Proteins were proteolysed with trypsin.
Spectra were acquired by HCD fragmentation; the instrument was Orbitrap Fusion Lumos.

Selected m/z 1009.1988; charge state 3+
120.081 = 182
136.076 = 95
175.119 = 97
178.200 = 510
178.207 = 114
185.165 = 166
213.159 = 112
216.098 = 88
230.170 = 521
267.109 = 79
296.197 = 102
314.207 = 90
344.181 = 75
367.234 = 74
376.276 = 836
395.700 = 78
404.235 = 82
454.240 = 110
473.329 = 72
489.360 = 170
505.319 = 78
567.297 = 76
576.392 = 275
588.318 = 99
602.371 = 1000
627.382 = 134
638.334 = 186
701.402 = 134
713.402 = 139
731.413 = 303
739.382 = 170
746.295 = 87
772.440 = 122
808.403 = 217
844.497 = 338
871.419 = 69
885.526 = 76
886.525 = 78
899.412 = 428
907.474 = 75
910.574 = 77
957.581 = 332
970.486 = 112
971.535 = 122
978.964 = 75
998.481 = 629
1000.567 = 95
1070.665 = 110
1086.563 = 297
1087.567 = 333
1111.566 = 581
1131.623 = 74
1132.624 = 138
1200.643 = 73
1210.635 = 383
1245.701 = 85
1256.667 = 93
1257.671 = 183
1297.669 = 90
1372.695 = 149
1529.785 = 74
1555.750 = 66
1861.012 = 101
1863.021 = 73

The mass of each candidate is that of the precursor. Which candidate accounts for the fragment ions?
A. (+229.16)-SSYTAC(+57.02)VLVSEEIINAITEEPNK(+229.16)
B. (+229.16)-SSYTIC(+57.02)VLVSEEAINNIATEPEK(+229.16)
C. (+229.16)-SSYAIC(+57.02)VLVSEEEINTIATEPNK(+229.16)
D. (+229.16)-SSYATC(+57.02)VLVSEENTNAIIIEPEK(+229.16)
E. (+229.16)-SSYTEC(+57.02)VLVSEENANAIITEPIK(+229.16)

Answer D: (+229.16)-SSYATC(+57.02)VLVSEENTNAIIIEPEK(+229.16).

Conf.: 99%
Fragment matches: Y immonium (136.076); int. VL-CO (185.165); int. VL (213.159); int. NT (216.098); whole tag (230.170); y1 (376.276); b2 (404.235); y2 (505.319); b3 (567.297); y3 (602.371); b4 (638.334); y4-H2O (713.402); y4 (731.413); b5 (739.382); y5 (844.497); a6 (871.419); b6 (899.412); y6 (957.581); a7 (970.486); b7 (998.481); y7 (1070.665); b8 (1111.566); b9 (1210.635); b10 (1297.669); b12 (1555.750)
Probable second peptide in the scan: (+229.16)-ASAELALGENNEVLK(+229.16) [z=2] - y2 (489.360); b4 (588.318); b5 (701.402); b6 (772.440); b7 (885.526); y8 (1131.623)